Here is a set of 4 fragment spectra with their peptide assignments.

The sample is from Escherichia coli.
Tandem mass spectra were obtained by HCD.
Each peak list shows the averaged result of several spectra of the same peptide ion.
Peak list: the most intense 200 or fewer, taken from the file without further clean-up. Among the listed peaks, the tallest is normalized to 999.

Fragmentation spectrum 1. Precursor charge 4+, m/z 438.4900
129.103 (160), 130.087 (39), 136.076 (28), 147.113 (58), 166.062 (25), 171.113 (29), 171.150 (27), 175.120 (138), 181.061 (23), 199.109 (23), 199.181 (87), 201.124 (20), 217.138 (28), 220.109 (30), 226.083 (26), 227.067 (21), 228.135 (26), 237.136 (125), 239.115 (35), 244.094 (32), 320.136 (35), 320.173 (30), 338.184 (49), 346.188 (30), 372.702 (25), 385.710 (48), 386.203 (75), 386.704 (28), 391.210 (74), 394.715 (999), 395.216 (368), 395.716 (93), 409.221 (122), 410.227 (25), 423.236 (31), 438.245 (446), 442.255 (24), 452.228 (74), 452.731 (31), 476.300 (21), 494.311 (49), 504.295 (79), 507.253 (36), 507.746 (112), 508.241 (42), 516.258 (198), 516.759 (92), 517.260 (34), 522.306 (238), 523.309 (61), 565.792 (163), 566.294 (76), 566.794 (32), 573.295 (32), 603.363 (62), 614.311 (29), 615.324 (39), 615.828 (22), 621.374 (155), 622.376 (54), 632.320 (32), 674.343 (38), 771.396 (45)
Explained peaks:
mz,ion
394.715,y6++
395.216,y6++ M+1
522.306,b5
516.258,y8++
565.792,y9++
621.374,b6
175.120,y1
237.136,b2
409.221,b4
507.746,y8-NH3++
395.716,y6++ M+2
516.759,y8++ M+1
504.295,b5-H2O
566.294,y9++ M+1
386.203,y6-NH3++
452.228,y7++
391.210,b4-H2O
603.363,b6-H2O
523.309,b5 M+1
622.376,b6 M+1
338.184,b3
494.311,a5
385.710,y6-H2O++
771.396,y6-NH3
508.241,y8-NH3++ M+1
615.324,y10++
674.343,y5-NH3
507.253,y8-H2O++
239.115,HT internal
517.260,TMQR internal
573.295,y4-NH3
244.094,QD internal
566.794,y9++ M+2
423.236,HTAI internal
452.731,y7++ M+1
346.188,y5++
320.173,b3-H2O
614.311,PTMQR internal
171.113,PT-CO internal
386.704,y6-NH3++ M+1
228.135,VQ internal
410.227,b4 M+1
442.255,y3-NH3
199.109,PT internal
615.828,y10++ M+1
Shortlist:
  VHTAIVVQDPTMQRR | very high, 99%
Calculated monoisotopic mass: 1749.9308 Da
Explained intensity: 79%
Stretches of unproven order: V1-H2, T11-R14

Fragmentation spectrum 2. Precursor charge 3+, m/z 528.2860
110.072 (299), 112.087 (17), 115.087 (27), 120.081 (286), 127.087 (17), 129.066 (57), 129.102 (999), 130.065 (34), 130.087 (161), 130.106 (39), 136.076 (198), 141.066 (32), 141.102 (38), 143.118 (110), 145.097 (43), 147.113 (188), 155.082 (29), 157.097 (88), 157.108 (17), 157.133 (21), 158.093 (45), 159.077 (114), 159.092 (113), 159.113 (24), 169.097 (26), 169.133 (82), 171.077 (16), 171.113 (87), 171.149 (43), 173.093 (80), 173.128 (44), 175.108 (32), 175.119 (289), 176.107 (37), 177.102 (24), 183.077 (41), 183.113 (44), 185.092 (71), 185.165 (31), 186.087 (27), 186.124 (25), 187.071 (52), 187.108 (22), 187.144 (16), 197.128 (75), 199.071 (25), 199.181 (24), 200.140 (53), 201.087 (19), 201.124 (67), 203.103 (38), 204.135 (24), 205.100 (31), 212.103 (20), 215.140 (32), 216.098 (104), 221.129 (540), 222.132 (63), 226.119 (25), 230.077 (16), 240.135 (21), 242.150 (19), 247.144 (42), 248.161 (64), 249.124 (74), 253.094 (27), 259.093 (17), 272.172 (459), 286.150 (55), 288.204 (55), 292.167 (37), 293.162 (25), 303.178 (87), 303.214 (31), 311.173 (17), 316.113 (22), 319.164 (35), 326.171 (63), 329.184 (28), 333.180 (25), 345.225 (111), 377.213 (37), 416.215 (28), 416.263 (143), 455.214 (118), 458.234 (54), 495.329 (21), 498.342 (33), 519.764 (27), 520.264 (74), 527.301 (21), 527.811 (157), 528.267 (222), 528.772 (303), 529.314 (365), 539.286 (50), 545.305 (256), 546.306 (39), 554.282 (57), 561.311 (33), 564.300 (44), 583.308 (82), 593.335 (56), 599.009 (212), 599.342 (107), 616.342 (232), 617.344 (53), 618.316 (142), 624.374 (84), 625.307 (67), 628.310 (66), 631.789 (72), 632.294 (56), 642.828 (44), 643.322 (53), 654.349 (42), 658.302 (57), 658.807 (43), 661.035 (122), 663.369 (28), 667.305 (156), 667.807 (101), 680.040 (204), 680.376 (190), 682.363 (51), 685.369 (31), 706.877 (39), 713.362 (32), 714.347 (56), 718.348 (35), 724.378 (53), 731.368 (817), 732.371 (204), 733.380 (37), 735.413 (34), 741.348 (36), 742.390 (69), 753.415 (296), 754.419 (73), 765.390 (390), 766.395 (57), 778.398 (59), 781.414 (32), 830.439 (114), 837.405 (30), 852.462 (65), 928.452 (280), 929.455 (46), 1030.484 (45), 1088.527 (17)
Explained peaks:
mz,ion
731.368,y6
753.415,b7
175.119,y1
545.305,y4
616.342,y5
732.371,y6 M+1
416.263,y3
455.214,PVEE internal
830.439,y7
143.118,a2
303.178,y2
171.113,b2
624.374,b6
754.419,b7 M+1
742.390,y13++
326.171,PVE internal
554.282,PVEEV internal
714.347,y6-NH3
286.150,y2-NH3
643.322,y11++ M+1
617.344,y5 M+1
158.093,y1-NH3
642.828,y11++
706.877,y12++
546.306,y4 M+1
141.102,b3-H2O++
733.380,y6 M+2
377.213,b7++
735.413,b7-H2O
713.362,y6-H2O
316.113,N(deam)AE internal
527.301,y4-H2O
495.329,b5
1088.527,y9
112.087,immonium R-NH3
157.108,y1-H2O
Shortlist:
  VAKPVEEVN(deam)AEIQR | very high, 99%
Calculated monoisotopic mass: 1581.8362 Da
Explained intensity: 27%
Stretches of unproven order: P4-V5

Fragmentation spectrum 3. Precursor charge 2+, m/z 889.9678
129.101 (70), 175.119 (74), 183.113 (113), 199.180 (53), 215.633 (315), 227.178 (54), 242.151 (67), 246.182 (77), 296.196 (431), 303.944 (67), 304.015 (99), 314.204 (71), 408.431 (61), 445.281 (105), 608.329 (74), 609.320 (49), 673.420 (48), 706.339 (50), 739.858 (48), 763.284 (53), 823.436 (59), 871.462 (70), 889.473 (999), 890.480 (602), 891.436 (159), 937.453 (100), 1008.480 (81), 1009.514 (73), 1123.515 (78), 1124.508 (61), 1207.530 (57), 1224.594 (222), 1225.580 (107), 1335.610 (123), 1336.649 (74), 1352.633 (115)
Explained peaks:
mz,ion
296.196,b3-H2O
1224.594,y11
1335.610,y12-NH3
1352.633,y12
183.113,b2-H2O
1225.580,y11 M+1
445.281,y4
937.453,y8
1008.480,y9
1123.515,y10
246.182,y2
608.329,y5
314.204,b3
129.101,y1-H2O
242.151,LQ internal
1124.508,y10 M+1
823.436,y7
1207.530,y11-NH3
227.178,LL internal
199.180,LL-CO internal
Shortlist:
  VTLLQTDANTNYAQVK | very high, 99%
Calculated monoisotopic mass: 1777.9210 Da
Explained intensity: 43%
Stretches of unproven order: V1-L3, T10-N11, A13-Q14, V15-K16

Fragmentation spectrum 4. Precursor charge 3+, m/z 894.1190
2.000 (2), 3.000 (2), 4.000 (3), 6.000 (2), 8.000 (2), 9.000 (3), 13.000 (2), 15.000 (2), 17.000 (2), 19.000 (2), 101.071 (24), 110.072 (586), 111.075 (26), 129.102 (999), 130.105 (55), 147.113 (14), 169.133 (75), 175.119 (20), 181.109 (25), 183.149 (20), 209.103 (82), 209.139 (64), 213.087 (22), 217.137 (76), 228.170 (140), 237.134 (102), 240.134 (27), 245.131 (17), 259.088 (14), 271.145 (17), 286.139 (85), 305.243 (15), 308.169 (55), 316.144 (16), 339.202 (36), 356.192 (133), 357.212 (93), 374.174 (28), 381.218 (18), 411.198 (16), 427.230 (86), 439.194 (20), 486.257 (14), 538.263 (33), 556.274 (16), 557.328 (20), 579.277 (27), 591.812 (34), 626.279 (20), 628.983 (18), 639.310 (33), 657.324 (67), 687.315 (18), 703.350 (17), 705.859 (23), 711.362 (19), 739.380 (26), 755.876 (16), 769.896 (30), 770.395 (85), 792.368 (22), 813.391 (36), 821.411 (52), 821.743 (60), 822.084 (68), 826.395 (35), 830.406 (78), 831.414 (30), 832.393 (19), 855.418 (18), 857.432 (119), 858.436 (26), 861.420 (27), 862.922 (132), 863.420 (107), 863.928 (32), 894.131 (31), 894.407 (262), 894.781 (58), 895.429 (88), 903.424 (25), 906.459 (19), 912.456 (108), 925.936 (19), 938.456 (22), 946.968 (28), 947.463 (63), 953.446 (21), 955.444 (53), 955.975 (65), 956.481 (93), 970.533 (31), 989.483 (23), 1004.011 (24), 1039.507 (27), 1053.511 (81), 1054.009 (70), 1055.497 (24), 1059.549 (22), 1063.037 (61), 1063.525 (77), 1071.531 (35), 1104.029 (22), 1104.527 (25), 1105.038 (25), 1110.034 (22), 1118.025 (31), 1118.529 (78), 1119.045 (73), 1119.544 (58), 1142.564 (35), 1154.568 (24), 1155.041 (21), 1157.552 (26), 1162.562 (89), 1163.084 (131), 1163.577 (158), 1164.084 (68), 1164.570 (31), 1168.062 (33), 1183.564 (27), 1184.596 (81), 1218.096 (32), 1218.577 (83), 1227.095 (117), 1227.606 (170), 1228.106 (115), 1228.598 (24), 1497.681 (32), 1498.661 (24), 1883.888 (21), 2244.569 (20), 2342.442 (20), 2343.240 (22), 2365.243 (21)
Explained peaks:
mz,ion
110.072,immonium H
1227.606,y22++ M+1
1163.577,b21++ M+1
228.170,b2
356.192,y3
862.922,b15++
1163.084,b21++
857.432,y8
1227.095,y22++
1228.106,y22++ M+2
912.456,b16++
863.420,b15++ M+1
237.134,HV internal
357.212,b3
956.481,b17++ M+1
1162.562,y21++
427.230,y4
286.139,ADV internal
770.395,y7
1218.577,y22-NH3++
209.103,AH internal
1053.511,y10-H2O
1063.525,b19++ M+1
1119.045,y20++
1164.084,b21++ M+2
657.324,y6
955.975,b17++
209.139,HV-CO internal
947.463,b17-NH3++
1063.037,b19++
1119.544,y20++ M+1
308.169,AHV internal
339.202,b3-H2O
1142.564,y11
1071.531,y10
591.812,b10++
639.310,y6-H2O
538.263,y5-H2O
1218.096,y22-H2O++
863.928,b15++ M+2
970.533,b8
1164.570,b21++ M+3
769.896,b13++
946.968,b17-H2O++
858.436,y8 M+1
111.075,immonium H M+1
181.109,AH-CO internal
1154.568,b21-NH3++
1004.011,b18-NH3++
1228.598,y22++ M+3
101.071,immonium Q
989.483,y18-NH3++
705.859,b12++
213.087,PD internal
1110.034,y20-H2O++
557.328,b5
439.194,TEAH internal
556.274,y5
Shortlist:
  VKESLEQRPDVEQADVSITEAHVT | very high, 99%
Calculated monoisotopic mass: 2679.3352 Da
Explained intensity: 56%
Stretches of unproven order: V1-K2, E6-R8, P9-D10, V11-E12, H22-T24